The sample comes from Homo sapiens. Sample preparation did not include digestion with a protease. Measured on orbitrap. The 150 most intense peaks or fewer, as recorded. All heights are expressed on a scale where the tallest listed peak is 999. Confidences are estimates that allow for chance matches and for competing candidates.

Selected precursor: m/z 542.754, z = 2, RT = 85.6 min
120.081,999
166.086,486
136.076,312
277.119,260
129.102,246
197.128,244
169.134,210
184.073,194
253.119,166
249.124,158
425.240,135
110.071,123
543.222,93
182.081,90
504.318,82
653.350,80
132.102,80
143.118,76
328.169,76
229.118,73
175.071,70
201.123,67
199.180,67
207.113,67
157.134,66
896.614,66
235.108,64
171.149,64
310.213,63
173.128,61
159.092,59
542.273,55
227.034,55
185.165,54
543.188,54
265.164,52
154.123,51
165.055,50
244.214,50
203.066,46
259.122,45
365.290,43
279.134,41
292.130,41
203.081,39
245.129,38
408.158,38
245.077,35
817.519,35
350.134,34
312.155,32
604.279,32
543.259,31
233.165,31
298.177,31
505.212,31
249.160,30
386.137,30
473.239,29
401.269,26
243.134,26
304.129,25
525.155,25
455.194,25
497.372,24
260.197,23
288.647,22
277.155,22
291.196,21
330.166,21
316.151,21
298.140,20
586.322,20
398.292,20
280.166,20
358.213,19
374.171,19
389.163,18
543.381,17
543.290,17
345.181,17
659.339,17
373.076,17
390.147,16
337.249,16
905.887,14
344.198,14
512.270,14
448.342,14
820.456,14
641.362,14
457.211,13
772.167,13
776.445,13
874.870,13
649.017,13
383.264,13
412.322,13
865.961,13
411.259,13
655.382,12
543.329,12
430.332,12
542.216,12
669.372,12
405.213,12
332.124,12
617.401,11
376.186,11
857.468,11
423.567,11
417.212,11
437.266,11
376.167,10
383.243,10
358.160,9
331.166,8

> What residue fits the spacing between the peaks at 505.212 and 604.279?
A residue mass of 99.068, that of valine (V), matches the observed gap of 99.067.

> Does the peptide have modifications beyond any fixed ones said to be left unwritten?
No, none to report.

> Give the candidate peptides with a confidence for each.
FEMPVLDSF
ID confidence: confident, 99%

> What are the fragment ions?
120.081: imm(F), 166.086: y1, 277.119: b2, 253.119: y2, 249.124: a2, 425.240: internal-PVLD, 328.169: internal-MPV, 235.108: y2-H2O, 310.213: internal-PVL, 408.158: b3, 350.134: y3-H2O, 604.279: b5, 505.212: b4, 316.151: internal-LDS, 298.140: internal-LDS-H2O, 659.339: y6-H2O, 390.147: b3-H2O, 512.270: internal-PVLDS, 457.211: internal-EMPV

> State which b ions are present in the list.
b2, b3, b4 and b5.